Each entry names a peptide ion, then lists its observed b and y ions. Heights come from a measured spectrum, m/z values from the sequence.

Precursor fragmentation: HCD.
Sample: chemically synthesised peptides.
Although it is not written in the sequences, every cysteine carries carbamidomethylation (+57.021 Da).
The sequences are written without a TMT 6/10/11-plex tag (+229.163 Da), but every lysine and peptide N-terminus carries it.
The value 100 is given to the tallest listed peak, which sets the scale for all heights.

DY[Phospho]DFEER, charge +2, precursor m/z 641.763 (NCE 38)
175.119=90 (y1+)
304.162=88 (y2+)
345.197=23 (b1+)
433.204=9 (y3+)
580.273=62 (y4+)
588.227=7 (b2+)
695.299=4 (y5+)
703.254=100 (b3+)
850.322=31 (b4+)
938.329=15 (y6+)
979.365=38 (b5+)
1108.407=19 (b6+)

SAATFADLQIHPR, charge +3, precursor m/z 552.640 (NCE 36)
175.119=21 (y1+)
205.119=8 (y3++)
261.661=4 (y4++)
272.172=77 (y2+)
317.202=2 (b1+)
325.690=2 (y5++)
382.232=6 (y6++)
388.239=15 (b2+)
409.231=49 (y3+)
439.746=2 (y7++)
459.276=43 (b3+)
475.264=2 (y8++)
522.315=59 (y4+)
560.324=100 (b4+)
650.373=50 (y5+)
707.393=33 (b5+)
763.457=23 (y6+)
778.430=9 (b6+)
878.484=25 (y7+)
893.457=60 (b7+)
949.521=14 (y8+)
1006.541=6 (b8+)
1096.590=2 (y9+)
1134.599=6 (b9+)
1247.683=2 (b10+)

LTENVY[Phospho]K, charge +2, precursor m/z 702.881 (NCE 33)
343.254=100 (b1+)
376.276=43 (y1+)
444.302=39 (b2+)
573.345=58 (b3+)
619.305=39 (y2+)
687.387=38 (b4+)
718.374=32 (y3+)
786.456=28 (b5+)
832.417=44 (y4+)
961.459=14 (y5+)
1029.486=9 (b6+)
1062.507=56 (y6+)

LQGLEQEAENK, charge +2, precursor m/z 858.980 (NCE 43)
343.254=100 (b1+)
376.276=42 (y1+)
471.313=41 (b2+)
490.319=33 (y2+)
528.334=39 (b3+)
619.361=15 (y3+)
641.418=28 (b4+)
690.398=17 (y4+)
770.461=28 (b5+)
819.441=9 (y5+)
898.520=15 (b6+)
947.500=5 (y6+)
1027.562=20 (b7+)
1076.542=6 (y7+)
1098.599=6 (b8+)
1227.642=4 (b9+)
1246.648=4 (y9+)

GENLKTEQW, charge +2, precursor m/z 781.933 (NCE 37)
205.097=5 (y1+)
287.192=22 (b1+)
333.156=5 (y2+)
416.234=45 (b2+)
500.813=48 (b5++)
530.277=69 (b3+)
551.337=29 (b6++)
615.858=100 (b7++)
643.361=49 (b4+)
679.888=52 (b8++)
920.504=22 (y5+)
1000.619=6 (b5+)
1033.588=8 (y6+)
1101.667=4 (b6+)
1147.631=12 (y7+)
1230.709=4 (b7+)
1276.673=3 (y8+)

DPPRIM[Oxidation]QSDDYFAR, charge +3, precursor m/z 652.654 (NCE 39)
175.119=27 (y1+)
246.156=3 (y2+)
345.197=100 (b1+)
348.206=5 (b4++)
393.224=4 (y3+)
442.250=9 (b2+)
556.288=25 (y4+)
671.315=11 (y5+)
700.838=7 (b10++)
782.369=1 (b11++)
786.342=3 (y6+)
806.383=6 (y13++)
873.374=5 (y7+)
1001.432=2 (y8+)

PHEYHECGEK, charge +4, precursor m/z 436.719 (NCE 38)
232.645=22 (b2++)
297.166=24 (b3++)
298.487=16 (b5+++)
341.501=7 (b6+++)
376.276=100 (y1+)
378.698=9 (b4++)
447.227=42 (b5++)
464.282=19 (b2+)
494.740=6 (y6++)
505.318=27 (y2+)
511.748=25 (b6++)
562.340=54 (y3+)
593.324=44 (b3+)
620.274=7 (b8++)
722.370=20 (y4+)
756.388=66 (b4+)
851.413=7 (y5+)

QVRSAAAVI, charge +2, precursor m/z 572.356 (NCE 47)
132.102=30 (y1+)
231.170=26 (y2+)
350.719=23 (b4++)
358.229=84 (b1+)
386.237=49 (b5++)
421.756=100 (b6++)
506.809=7 (b8++)
613.398=6 (b3+)
687.415=5 (y7+)
700.430=4 (b4+)
771.467=10 (b5+)
786.483=7 (y8+)
842.505=27 (b6+)
913.542=19 (b7+)

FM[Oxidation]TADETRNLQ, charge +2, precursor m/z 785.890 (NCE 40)
147.076=84 (y1+)
260.160=16 (y2+)
377.239=98 (b1+)
524.274=11 (b2+)
530.305=40 (y4+)
625.322=12 (b3+)
631.352=100 (y5+)
696.359=9 (b4+)
760.395=100 (y6+)
811.386=14 (b5+)
875.422=16 (y7+)
940.428=9 (b6+)
946.459=75 (y8+)
1047.506=21 (y9+)

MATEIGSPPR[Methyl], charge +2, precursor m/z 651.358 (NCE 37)
189.135=61 (y1+)
286.187=10 (y2+)
361.211=89 (b1+)
383.240=52 (y3+)
432.248=52 (b2+)
470.272=11 (y4+)
471.256=15 (y9++)
527.294=31 (y5+)
533.295=30 (b3+)
640.378=39 (y6+)
662.338=100 (b4+)
769.420=9 (y7+)
775.422=24 (b5+)
832.444=33 (b6+)
870.468=13 (y8+)
919.476=39 (b7+)
941.505=27 (y9+)

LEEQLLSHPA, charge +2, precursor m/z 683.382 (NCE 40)
187.108=91 (y2+)
324.167=7 (y3+)
343.254=15 (b1+)
411.199=2 (y4+)
472.297=22 (b2+)
524.283=1 (y5+)
601.339=35 (b3+)
729.398=100 (b4+)
842.482=86 (b5+)
955.566=41 (b6+)
1042.598=25 (b7+)

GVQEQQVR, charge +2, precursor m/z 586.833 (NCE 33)
175.119=97 (y1+)
274.187=17 (y2+)
287.192=19 (b1+)
386.260=31 (b2+)
514.319=61 (b3+)
530.305=79 (y4+)
643.361=100 (b4+)
659.347=14 (y5+)
771.420=50 (b5+)
787.406=31 (y6+)
886.474=22 (y7+)
899.478=64 (b6+)
998.547=50 (b7+)

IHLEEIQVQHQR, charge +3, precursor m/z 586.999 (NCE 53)
175.119=21 (y1+)
220.622=1 (y3++)
240.660=18 (b2++)
297.202=6 (b3++)
303.178=10 (y2+)
343.254=81 (b1+)
361.724=9 (b4++)
426.245=3 (b5++)
440.236=8 (y3+)
480.313=100 (b2+)
568.295=7 (y4+)
593.397=10 (b3+)
667.363=5 (y5+)
722.440=9 (b4+)
795.422=3 (y6+)
851.482=4 (b5+)